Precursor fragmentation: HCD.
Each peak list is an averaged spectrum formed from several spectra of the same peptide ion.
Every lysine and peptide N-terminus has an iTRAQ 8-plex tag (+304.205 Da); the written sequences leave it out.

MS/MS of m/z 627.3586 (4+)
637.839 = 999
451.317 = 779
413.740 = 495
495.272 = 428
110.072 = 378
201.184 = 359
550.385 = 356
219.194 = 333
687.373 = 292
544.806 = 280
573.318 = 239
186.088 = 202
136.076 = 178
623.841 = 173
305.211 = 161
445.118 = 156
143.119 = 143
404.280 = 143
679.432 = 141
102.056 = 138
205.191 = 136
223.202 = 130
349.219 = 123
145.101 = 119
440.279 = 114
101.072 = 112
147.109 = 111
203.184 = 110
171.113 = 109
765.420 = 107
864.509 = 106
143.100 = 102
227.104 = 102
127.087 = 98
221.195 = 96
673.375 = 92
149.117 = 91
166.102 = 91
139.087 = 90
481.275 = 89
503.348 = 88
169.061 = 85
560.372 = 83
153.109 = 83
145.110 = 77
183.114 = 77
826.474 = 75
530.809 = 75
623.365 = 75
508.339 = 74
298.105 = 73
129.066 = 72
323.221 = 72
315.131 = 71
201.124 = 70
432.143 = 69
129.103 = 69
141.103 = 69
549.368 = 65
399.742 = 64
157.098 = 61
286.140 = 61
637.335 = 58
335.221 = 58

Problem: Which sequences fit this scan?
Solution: VVGHEYVGEVVGIGQEVK
Match probability: 99%
Next best: none found

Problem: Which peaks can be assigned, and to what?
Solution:
* 451.317 = y1
* 550.385 = y2
* 679.432 = y3
* 864.509 = y5
* 404.280 = b1
* 503.348 = b2
* 560.372 = b3
* 349.219 = b4 2+
* 826.474 = b5
* 413.740 = b5 2+
* 495.272 = b6 2+
* 544.806 = b7 2+
* 573.318 = b8 2+
* 637.839 = b9 2+
* 687.373 = b10 2+
* 765.420 = b12 2+
* 129.103 = internal-VG-CO
* 143.119 = internal-GI-CO
* 157.098 = internal-VG
* 171.113 = internal-GI
* 186.088 = internal-GQ
* 286.140 = internal-VGE
* 315.131 = internal-GQE
* 101.072 = imm(Q)
* 102.056 = imm(E)
* 110.072 = imm(H)
* 136.076 = imm(Y)
* 305.211 = tag ion

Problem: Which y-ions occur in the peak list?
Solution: y1, y2, y3 and y5.